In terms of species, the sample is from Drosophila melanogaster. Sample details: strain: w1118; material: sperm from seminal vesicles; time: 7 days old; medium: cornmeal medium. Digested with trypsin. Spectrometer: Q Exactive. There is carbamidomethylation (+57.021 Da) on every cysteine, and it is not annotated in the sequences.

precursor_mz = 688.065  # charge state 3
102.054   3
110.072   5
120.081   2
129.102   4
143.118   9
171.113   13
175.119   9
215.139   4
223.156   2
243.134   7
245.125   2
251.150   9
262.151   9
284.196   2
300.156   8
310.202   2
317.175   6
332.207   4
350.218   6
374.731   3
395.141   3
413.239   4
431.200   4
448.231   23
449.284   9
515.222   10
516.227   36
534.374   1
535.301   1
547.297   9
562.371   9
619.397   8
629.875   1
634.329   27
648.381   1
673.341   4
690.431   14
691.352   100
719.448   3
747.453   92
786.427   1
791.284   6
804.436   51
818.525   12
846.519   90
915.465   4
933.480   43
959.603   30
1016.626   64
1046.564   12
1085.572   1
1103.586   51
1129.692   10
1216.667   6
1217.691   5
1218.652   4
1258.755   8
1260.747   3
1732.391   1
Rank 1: HLVVIGAGVIGLELGSVWSR
Probability correct: 0.99
Monoisotopic mass: 2061.1735 Da; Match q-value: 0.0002; From protein: Dihydrolipoyl dehydrogenase (Dld, Q9VVL7)
Interpreted peaks: {"y6": 691.35, "b8": 747.45, "b9": 846.52, "b11": 1016.63, "y10": 1103.59, "y7": 804.44, "y8": 933.48, "b10": 959.60, "y5": 634.33, "y3": 448.23, "b7": 690.43, "int. IG": 171.11, "a9": 818.53, "y9": 1046.56, "y4": 547.30, "b5": 562.37, "b4": 449.28, "int. IG-CO": 143.12, "y1": 175.12, "y2": 262.15, "b2": 251.15, "b6": 619.40, "int. GLE": 300.16, "b13": 1258.76, "int. LE": 243.13, "y11": 1216.67, "b3": 350.22, "immonium H": 110.07, "y8-H2O": 915.47, "y3-NH3": 431.20, "y6-H2O": 673.34, "int. IGLE": 413.24, "b3-H2O": 332.21, "int. LE-CO": 215.14, "immonium E": 102.05, "a2": 223.16, "y2-NH3": 245.13, "b6²⁺": 310.20, "int. IGL": 284.20, "b13²⁺": 629.88, "y7-H2O": 786.43, "a5": 534.37, "y10-H2O": 1085.57}